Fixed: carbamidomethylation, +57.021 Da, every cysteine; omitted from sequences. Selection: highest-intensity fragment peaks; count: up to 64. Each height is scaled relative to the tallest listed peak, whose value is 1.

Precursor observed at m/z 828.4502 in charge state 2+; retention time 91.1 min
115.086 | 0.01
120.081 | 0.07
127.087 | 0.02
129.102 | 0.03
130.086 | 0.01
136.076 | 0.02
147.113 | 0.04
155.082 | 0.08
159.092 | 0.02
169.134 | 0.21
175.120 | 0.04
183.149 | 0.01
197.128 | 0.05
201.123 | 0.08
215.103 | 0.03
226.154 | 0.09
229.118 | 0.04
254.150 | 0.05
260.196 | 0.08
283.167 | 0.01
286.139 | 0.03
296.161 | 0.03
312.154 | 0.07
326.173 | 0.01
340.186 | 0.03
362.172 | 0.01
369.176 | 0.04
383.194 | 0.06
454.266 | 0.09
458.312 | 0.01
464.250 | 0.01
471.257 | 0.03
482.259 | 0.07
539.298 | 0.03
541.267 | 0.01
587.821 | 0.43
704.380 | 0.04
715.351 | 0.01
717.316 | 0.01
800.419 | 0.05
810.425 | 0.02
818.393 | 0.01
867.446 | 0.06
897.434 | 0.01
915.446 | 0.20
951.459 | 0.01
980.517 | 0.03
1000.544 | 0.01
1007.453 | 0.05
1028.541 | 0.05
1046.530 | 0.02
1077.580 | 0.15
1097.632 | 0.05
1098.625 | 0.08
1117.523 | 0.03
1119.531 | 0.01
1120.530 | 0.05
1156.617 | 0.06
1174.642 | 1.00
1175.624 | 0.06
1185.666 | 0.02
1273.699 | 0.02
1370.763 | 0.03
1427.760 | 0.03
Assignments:
* 127.087 = int(GP-CO)
* 129.102 = y1-H2O
* 130.086 = y1-NH3
* 136.076 = imm Y
* 147.113 = y1
* 155.082 = int(GP)
* 169.134 = int(PV-CO)
* 197.128 = int(PV)
* 201.123 = a2
* 229.118 = b2
* 254.150 = int(GPV)
* 260.196 = y2
* 286.139 = b3
* 383.194 = b4
* 454.266 = a5
* 464.250 = b5-H2O
* 471.257 = int(PPLY)
* 482.259 = b5
* 539.298 = y9^2
* 587.821 = y10^2
* 704.380 = y6
* 867.446 = y7
* 980.517 = y8
* 1077.580 = y9
* 1156.617 = y10-H2O
* 1174.642 = y10
* 1273.699 = y11
* 1370.763 = y12
* 1427.760 = y13
Call: DLGPVPPLYSLEDLK
Reliability: almost certain, 99%
Could also be: none found
PTMs: none | Precursor mass error: +2.4 ppm | Intensity explained: 69% | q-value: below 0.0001 | Protein match: Uncharacterized protein (SMACR_08187, A0A8S8ZLK3) | Location: 847-861 | Taxon: Sordaria macrospora

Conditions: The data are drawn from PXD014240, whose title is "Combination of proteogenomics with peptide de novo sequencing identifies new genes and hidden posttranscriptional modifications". The sample originates from Sordaria macrospora. Conditions of this sample: strain: R19027 (wild type); genotype: wild type; genome: PRJNA391581; material: mycelium; time: 7 days; medium: BMM liquid medium; method: trypsin digestion, pH 8. Proteolysis was carried out with trypsin.